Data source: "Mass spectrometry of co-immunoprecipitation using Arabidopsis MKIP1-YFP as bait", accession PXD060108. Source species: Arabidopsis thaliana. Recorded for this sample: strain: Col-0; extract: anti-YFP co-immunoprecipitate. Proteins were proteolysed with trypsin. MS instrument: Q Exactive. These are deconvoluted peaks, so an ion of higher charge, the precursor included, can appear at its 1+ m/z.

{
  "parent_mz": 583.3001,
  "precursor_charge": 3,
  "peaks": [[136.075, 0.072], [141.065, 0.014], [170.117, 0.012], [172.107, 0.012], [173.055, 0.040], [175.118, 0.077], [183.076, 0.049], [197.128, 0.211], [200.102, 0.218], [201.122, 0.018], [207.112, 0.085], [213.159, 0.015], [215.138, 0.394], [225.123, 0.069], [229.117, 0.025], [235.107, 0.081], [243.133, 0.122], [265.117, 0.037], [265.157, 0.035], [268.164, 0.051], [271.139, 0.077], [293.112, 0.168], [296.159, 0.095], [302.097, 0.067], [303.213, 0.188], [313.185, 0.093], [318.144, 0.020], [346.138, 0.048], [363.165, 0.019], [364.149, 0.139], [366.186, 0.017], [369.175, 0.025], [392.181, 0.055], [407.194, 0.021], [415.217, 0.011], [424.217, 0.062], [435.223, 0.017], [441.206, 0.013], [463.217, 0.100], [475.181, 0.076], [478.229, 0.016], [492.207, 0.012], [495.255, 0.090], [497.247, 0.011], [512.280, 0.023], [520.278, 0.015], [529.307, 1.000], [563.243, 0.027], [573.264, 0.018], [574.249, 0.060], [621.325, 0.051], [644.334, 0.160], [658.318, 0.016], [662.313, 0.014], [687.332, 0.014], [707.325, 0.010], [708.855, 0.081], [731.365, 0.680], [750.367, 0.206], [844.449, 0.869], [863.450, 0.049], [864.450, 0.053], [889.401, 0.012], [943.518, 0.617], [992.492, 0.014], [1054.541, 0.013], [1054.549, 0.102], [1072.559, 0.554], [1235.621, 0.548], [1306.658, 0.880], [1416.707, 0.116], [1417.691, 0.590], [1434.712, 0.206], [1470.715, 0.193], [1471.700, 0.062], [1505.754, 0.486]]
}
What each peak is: 175.118 [y1]; 303.213 [y2]; 529.307 [y4]; 265.157 [y4^2+]; 644.334 [y5]; 731.365 [y6]; 366.186 [y6^2+]; 844.449 [y7]; 943.518 [y8]; 1072.559 [y9]; 1235.621 [y10]; 1306.658 [y11]; 1434.712 [y12]; 1505.754 [y13]; 243.133 [b2]; 512.280 [y4-17]; 1054.549 [y9-18]; 1416.707 [y12-18]; 1417.691 [y12-17]; 708.855 [y12-18^2+]; 225.123 [b2-18]; 296.159 [b3-18]; 424.217 [b4-18]; 495.255 [b5-18]; 658.318 [b6-18]; 215.138 [a2]; 172.107 [int. AQ-28]; 200.102 [int. AQ]; 201.122 [int. LS]; 207.112 [int. AY-28]; 213.159 [int. VL]; 229.117 [int. EV]; 235.107 [int. AY]; 265.117 [int. YE-28]; 271.139 [int. AQA]; 293.112 [int. YE]; 313.185 [int. LAQ]; 346.138 [int. AYE-18]; 363.165 [int. QAY]; 364.149 [int. AYE]; 392.181 [int. YEV]; 415.217 [int. VLSD]; 463.217 [int. AYEV]; 492.207 [int. QAYE]; 136.075 [imm(Y)]
Proposed sequence: ELAQAYEVLSDPEKR (firm)
PTMs: none
Chemical formula: C76H122N20O27
Precursor mass error: -0.2 ppm
Measured neutral mass: 1746.878 Da